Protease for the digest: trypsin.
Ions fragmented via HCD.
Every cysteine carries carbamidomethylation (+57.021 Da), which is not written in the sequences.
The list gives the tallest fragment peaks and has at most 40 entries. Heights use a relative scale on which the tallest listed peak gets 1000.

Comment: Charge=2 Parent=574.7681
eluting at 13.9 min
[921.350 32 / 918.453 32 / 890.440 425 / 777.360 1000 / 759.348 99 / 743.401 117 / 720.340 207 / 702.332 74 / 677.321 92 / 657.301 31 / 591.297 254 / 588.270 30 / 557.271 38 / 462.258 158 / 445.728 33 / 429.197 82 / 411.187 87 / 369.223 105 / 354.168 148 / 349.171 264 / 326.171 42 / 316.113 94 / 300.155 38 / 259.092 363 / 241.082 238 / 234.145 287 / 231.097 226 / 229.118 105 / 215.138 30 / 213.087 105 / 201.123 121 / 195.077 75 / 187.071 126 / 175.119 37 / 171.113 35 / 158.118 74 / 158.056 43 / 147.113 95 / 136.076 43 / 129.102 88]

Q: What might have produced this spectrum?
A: EQ(+0.98)LGEEIDSK, very high, 99%

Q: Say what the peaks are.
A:
129.102,y1-H2O
147.113,y1
171.113,int. LG
187.071,int. GE
201.123,int. ID-CO
229.118,int. ID
231.097,a2
234.145,y2
241.082,b2-H2O
259.092,b2
300.155,int. Q(+0.98)LG
316.113,int. GEE
349.171,y3
354.168,b3-H2O
411.187,b4-H2O
429.197,b4
445.728,y8++
462.258,y4
591.297,y5
702.332,y6-H2O
720.340,y6
759.348,y7-H2O
777.360,y7
890.440,y8

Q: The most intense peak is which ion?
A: The peak at m/z 777.360 is y7: the last 7 residues (GEEIDSK), charge 1+.